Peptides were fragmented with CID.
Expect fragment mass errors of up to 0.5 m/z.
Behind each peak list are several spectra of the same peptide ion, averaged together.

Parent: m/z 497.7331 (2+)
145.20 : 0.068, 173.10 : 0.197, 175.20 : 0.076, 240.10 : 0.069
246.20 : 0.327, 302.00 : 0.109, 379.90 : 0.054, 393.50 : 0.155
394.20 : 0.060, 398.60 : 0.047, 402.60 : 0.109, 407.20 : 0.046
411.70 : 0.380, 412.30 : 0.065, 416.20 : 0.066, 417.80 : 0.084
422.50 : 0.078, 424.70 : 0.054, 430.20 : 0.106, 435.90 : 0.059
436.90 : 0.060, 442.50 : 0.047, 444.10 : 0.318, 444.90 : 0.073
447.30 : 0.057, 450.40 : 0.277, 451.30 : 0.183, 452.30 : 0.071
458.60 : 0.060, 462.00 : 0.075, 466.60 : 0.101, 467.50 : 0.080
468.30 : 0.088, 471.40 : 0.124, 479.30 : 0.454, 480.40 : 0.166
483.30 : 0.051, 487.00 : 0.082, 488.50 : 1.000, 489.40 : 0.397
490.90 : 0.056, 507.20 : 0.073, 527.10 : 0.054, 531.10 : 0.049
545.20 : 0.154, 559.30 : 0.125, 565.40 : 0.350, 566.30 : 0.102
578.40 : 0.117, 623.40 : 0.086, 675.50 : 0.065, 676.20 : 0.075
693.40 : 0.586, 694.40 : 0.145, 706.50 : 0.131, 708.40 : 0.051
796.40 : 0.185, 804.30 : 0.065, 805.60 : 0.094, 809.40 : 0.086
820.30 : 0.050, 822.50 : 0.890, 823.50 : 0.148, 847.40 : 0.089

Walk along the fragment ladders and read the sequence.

Charge 2+ and m/z 497.7331 put the neutral mass of the precursor at 993.452 Da.

From the C-terminus, the y series, with water plus one proton (19.018) as its origin:
y1 175.20: +156.18 = R
y2 246.20: +71.00 = A
y3 393.50: +147.30 = F
y4 450.40: +56.90 = G
y5 565.40: +115.00 = D
y6 693.40: +128.00 = K/Q
y7 822.50: +129.10 = E
MH+ - last y ion: 171.96 = possibly A + T, or D + G (order not shown)

Stepping through the b ions from the N-terminus, beginning from a proton (1.007):
b2 173.10: +172.09 = possibly A + T, or D + G (order not shown)
b3 302.00: +128.90 = E
b4 430.20: +128.20 = K/Q
b5 545.20: +115.00 = D
b? 820.30: +275.10 = possibly F + K/Q, or K/Q + M(+15.99) (order not shown)
What remains between the final b ion and the whole peptide (MH+, less water)? 156.15 = R

What the steps support is <gap 172.09>E(K/Q)DGFAR; they leave the rest open.

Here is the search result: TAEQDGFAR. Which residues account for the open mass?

172.09: TA, 172.085 by calculation
Whole peptide: calculated 993.452 Da, measured 993.452.

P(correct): 99%
Matched peaks: a2 at 145.20, b2 at 173.10, y1 at 175.20, y2 at 246.20, b3 at 302.00, y3 at 393.50, y7++ at 411.70, b4-H2O at 412.30, b4 at 430.20, y8++ at 447.30, y4 at 450.40, prec-H2O++ at 488.50, b5 at 545.20, y5 at 565.40, y5 13C at 566.30, y6-H2O at 675.50, y6 at 693.40, y6 13C at 694.40, y7-H2O at 804.30, b8 at 820.30, y7 at 822.50, y7 13C at 823.50